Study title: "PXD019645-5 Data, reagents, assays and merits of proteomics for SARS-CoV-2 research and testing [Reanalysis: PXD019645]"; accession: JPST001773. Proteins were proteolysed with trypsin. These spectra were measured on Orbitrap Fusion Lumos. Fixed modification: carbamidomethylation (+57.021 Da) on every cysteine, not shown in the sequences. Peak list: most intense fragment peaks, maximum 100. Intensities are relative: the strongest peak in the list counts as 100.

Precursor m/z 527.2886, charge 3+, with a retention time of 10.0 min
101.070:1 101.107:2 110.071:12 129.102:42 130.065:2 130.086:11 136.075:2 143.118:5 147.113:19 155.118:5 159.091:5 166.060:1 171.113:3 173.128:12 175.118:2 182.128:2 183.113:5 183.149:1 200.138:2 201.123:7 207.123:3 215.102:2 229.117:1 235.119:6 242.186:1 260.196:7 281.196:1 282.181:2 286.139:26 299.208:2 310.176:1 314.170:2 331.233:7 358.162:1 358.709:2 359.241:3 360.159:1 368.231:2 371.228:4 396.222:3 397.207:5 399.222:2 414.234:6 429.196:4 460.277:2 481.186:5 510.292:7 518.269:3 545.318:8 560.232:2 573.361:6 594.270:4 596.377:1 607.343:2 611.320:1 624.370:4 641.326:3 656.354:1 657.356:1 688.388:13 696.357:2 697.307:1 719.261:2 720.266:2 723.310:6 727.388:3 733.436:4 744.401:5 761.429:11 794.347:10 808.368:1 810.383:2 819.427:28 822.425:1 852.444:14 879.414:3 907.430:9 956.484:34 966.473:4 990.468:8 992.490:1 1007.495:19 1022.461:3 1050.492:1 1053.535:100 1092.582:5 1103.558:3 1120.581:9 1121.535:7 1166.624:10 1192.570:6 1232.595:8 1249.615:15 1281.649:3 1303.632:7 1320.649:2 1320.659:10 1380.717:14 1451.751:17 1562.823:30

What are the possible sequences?
KAVDIPHMDIEALK
Est. probability: 99%

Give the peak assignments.
101.107 -> a1; 110.071 -> imm H; 129.102 -> y1-H2O; 130.086 -> y1-NH3; 143.118 -> AV-CO internal; 147.113 -> y1; 171.113 -> AV internal; 182.128 -> b2-H2O; 183.113 -> b2-NH3; 200.138 -> b2; 201.123 -> DI-CO internal; 207.123 -> PH-CO internal; 215.102 -> VD internal; 229.117 -> DI internal; 235.119 -> PH internal; 242.186 -> y2-H2O; 260.196 -> y2; 281.196 -> b3-H2O; 282.181 -> b3-NH3; 286.139 -> AVD internal; 299.208 -> b3; 314.170 -> IEA internal; 331.233 -> y3; 358.162 -> DIE internal; 360.159 -> MDI internal; 396.222 -> b4-H2O; 397.207 -> b4-NH3; 399.222 -> AVDI internal; 414.234 -> b4; 429.196 -> DIEA internal; 460.277 -> y4; 481.186 -> PHMD internal; 510.292 -> b5-NH3; 518.269 -> y9-H2O 2+; 573.361 -> y5; 594.270 -> PHMDI internal; 596.377 -> a6; 607.343 -> b6-NH3; 624.370 -> b6; 641.326 -> y11 2+; 688.388 -> y6; 723.310 -> PHMDIE internal; 733.436 -> a7; 744.401 -> b7-NH3; 761.429 -> b7; 819.427 -> y7; 956.484 -> y8; 990.468 -> b9-NH3; 1007.495 -> b9; 1053.535 -> y9; 1092.582 -> a10; 1103.558 -> b10-NH3; 1120.581 -> b10; 1166.624 -> y10; 1232.595 -> b11-NH3; 1249.615 -> b11; 1281.649 -> y11; 1303.632 -> b12-NH3; 1320.659 -> b12; 1380.717 -> y12; 1451.751 -> y13

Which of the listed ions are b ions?
b2, b3, b4, b6, b7, b9, b10, b11 and b12.